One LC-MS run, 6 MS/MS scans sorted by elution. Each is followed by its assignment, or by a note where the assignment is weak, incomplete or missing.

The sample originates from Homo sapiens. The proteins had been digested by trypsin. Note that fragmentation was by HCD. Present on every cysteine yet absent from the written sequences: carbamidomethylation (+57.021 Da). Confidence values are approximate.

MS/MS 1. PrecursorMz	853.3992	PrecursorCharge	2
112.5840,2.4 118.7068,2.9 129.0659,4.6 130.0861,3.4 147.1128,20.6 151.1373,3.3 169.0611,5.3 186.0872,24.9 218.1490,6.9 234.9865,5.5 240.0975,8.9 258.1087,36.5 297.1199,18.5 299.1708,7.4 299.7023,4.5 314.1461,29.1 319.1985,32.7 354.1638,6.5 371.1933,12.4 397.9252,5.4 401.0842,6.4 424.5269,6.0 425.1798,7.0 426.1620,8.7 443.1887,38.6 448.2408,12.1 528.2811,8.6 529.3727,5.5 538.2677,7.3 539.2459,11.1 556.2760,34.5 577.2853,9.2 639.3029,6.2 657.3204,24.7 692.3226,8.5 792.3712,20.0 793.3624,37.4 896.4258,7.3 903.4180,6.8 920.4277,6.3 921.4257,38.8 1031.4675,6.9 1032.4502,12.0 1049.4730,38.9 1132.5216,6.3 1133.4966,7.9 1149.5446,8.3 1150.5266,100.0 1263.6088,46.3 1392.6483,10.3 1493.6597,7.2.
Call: GQQELTQQTN(deam)EETAK [0.75] / GQQELTQQ(deam)TNEETAK [0.20]
Protein's organism: Homo sapiens
Labelled peaks for the first candidate: 147.1128 -> y1, 218.1490 -> y2, 319.1985 -> y3, 448.2408 -> y4, 577.2853 -> y5, 793.3624 -> y7, 921.4257 -> y8, 1049.4730 -> y9, 1150.5266 -> y10, 1263.6088 -> y11, 1392.6483 -> y12, 186.0872 -> b2, 314.1461 -> b3, 443.1887 -> b4, 556.2760 -> b5, 657.3204 -> b6, 130.0861 -> y1-NH3, 903.4180 -> y8-H2O, 1031.4675 -> y9-H2O, 1032.4502 -> y9-NH3, 1132.5216 -> y10-H2O, 1133.4966 -> y10-NH3, 169.0611 -> b2-NH3, 297.1199 -> b3-NH3, 425.1798 -> b4-H2O, 426.1620 -> b4-NH3, 538.2677 -> b5-H2O, 539.2459 -> b5-NH3, 639.3029 -> b6-H2O, 528.2811 -> a5, 240.0975 -> QE-H2O internal, 258.1087 -> QE internal, 371.1933 -> QEL internal

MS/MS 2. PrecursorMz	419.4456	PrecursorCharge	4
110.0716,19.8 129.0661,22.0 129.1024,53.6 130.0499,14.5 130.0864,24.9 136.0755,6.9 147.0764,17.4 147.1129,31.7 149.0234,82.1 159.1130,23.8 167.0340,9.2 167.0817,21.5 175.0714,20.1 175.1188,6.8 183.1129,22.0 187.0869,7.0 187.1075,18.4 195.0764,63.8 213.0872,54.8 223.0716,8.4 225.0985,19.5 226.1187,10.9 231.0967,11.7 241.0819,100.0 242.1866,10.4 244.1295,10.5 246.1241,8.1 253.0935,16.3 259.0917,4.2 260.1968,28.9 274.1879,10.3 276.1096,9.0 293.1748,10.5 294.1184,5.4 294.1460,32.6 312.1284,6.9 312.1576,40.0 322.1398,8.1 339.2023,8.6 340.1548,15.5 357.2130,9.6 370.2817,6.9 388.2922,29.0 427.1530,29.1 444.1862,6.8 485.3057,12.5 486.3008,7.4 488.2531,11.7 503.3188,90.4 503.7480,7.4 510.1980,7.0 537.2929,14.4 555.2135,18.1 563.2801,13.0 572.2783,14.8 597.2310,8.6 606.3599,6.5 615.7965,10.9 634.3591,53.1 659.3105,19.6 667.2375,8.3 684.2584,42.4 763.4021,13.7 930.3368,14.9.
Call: EEVSSHDQEMDKLK [0.99]
Protein's organism: Homo sapiens
Labelled peaks: 147.1129 -> y1, 260.1968 -> y2, 388.2922 -> y3, 503.3188 -> y4, 634.3591 -> y5, 763.4021 -> y6, 503.7480 -> y8++, 572.2783 -> y9++, 615.7965 -> y10++, 659.3105 -> y11++, 259.0917 -> b2, 129.1024 -> y1-H2O, 130.0864 -> y1-NH3, 242.1866 -> y2-H2O, 370.2817 -> y3-H2O, 485.3057 -> y4-H2O, 241.0819 -> b2-H2O, 231.0967 -> a2, 294.1184 -> SSH-H2O internal, 312.1284 -> SSH internal, 357.2130 -> DKL internal, 488.2531 -> MDKL internal, 510.1980 -> HDQE internal, 110.0716 -> imm(H)

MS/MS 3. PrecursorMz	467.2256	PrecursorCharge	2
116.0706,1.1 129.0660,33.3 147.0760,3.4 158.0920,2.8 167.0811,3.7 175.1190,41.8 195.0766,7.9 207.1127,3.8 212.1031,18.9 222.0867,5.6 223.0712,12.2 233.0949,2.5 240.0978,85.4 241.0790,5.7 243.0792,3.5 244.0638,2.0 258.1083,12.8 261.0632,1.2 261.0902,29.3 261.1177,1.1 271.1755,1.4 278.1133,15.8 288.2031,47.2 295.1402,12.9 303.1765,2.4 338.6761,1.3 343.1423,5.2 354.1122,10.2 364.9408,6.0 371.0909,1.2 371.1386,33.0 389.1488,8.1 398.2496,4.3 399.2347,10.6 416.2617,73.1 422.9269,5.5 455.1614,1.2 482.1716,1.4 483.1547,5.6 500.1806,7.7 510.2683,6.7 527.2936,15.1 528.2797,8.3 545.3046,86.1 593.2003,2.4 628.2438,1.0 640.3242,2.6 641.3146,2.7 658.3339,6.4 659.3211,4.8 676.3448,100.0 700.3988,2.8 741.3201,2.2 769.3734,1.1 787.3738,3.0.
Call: EQMEQLR [0.99]
Protein's organism: Homo sapiens
Labelled peaks: 175.1190 -> y1, 288.2031 -> y2, 416.2617 -> y3, 545.3046 -> y4, 676.3448 -> y5, 338.6761 -> y5++, 258.1083 -> b2, 389.1488 -> b3, 158.0920 -> y1-NH3, 271.1755 -> y2-NH3, 398.2496 -> y3-H2O, 399.2347 -> y3-NH3, 527.2936 -> y4-H2O, 528.2797 -> y4-NH3, 658.3339 -> y5-H2O, 659.3211 -> y5-NH3, 787.3738 -> y6-NH3, 240.0978 -> b2-H2O, 241.0790 -> b2-NH3, 371.1386 -> b3-H2O, 500.1806 -> b4-H2O, 628.2438 -> b5-H2O, 741.3201 -> b6-H2O, 233.0949 -> ME-CO internal, 243.0792 -> ME-H2O internal, 261.0902 -> ME internal

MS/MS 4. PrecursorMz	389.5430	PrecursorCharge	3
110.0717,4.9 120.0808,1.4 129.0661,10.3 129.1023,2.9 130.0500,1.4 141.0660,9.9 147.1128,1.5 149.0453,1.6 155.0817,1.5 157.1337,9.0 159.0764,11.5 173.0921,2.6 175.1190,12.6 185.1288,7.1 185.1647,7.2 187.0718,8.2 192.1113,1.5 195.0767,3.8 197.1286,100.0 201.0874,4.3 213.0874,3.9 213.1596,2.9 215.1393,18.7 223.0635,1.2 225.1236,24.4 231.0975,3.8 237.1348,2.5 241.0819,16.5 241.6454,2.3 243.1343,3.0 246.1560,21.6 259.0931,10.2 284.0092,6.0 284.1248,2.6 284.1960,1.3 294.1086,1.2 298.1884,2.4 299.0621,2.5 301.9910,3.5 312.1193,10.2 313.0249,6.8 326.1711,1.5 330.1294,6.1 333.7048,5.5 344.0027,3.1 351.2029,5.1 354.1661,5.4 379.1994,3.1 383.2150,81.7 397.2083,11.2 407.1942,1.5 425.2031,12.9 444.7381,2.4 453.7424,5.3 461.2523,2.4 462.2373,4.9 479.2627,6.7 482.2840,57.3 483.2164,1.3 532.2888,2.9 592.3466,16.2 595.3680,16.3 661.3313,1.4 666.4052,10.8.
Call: Q(deam)LEEALVHAR [0.99]
Protein's organism: Homo sapiens
Labelled peaks: 175.1190 -> y1, 246.1560 -> y2, 383.2150 -> y3, 192.1113 -> y3++, 482.2840 -> y4, 241.6454 -> y4++, 595.3680 -> y5, 298.1884 -> y5++, 666.4052 -> y6, 333.7048 -> y6++, 243.1343 -> b2, 453.7424 -> y8-H2O++, 225.1236 -> b2-H2O, 354.1661 -> b3-H2O, 215.1393 -> a2, 157.1337 -> AL-CO internal, 173.0921 -> EA-CO internal, 185.1288 -> AL internal, 185.1647 -> LV-CO internal, 201.0874 -> EA internal, 213.1596 -> LV internal, 231.0975 -> EE-CO internal, 237.1348 -> VH internal, 241.0819 -> EE-H2O internal, 259.0931 -> EE internal, 284.1960 -> ALV internal, 312.1193 -> EEA-H2O internal, 330.1294 -> EEA internal, 110.0717 -> imm(H)

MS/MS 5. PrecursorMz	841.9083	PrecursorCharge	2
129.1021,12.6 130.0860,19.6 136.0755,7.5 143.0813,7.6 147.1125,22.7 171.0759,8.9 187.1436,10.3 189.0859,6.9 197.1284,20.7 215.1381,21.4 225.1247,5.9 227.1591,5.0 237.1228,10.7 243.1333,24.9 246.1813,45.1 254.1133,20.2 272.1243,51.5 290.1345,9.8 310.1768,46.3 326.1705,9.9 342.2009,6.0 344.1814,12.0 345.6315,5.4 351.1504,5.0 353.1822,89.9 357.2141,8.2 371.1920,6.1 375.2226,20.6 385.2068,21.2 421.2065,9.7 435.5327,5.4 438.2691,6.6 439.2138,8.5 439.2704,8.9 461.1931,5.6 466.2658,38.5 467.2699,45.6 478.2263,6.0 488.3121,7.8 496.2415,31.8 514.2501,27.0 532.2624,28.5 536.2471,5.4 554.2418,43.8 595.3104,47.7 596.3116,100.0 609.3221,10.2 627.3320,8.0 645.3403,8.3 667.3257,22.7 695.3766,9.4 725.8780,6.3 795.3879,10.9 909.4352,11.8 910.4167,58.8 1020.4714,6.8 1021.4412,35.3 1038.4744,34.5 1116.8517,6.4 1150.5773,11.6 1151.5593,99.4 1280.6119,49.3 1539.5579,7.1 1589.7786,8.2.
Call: TSTLELQN(deam)QLDEYK [0.90] / TSTLELQNQ(deam)LDEYK [0.05]
Protein's organism: Homo sapiens
Labelled peaks for the first candidate: 147.1125 -> y1, 310.1768 -> y2, 439.2138 -> y3, 554.2418 -> y4, 667.3257 -> y5, 795.3879 -> y6, 910.4167 -> y7, 1038.4744 -> y8, 1151.5593 -> y9, 1280.6119 -> y10, 189.0859 -> b2, 290.1345 -> b3, 532.2624 -> b5, 645.3403 -> b6, 129.1021 -> y1-H2O, 130.0860 -> y1-NH3, 421.2065 -> y3-H2O, 1020.4714 -> y8-H2O, 1021.4412 -> y8-NH3, 171.0759 -> b2-H2O, 272.1243 -> b3-H2O, 385.2068 -> b4-H2O, 514.2501 -> b5-H2O, 627.3320 -> b6-H2O, 187.1436 -> TL-CO internal, 197.1284 -> TL-H2O internal, 215.1381 -> TL internal, 225.1247 -> LE-H2O internal, 243.1333 -> LE internal, 326.1705 -> TLE-H2O internal, 344.1814 -> TLE internal, 353.1822 -> ELQ-H2O internal, 371.1920 -> ELQ internal, 136.0755 -> imm(Y)

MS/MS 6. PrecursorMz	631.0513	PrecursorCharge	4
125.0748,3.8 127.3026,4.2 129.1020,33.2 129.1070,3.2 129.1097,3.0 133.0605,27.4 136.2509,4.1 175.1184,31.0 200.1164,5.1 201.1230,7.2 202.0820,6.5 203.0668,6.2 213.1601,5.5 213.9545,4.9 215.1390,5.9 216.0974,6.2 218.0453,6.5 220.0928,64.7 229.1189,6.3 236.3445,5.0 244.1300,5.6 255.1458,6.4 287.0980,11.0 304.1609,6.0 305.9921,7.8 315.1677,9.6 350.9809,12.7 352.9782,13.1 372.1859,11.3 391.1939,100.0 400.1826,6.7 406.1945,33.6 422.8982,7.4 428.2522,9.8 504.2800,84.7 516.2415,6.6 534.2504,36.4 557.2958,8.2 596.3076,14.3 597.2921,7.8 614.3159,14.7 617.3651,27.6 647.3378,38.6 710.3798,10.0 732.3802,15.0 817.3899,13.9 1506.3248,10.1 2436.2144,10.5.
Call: VSQLEMELEEERNNSDLLSER via the M+1 peak [0.85] / something else [0.15]
Protein's organism: Homo sapiens
Labelled peaks: 175.1184 -> y1, 304.1609 -> y2, 391.1939 -> y3, 504.2800 -> y4, 617.3651 -> y5, 315.1677 -> b3, 428.2522 -> b4, 557.2958 -> b5, 817.3899 -> b7, 244.1300 -> y4-NH3++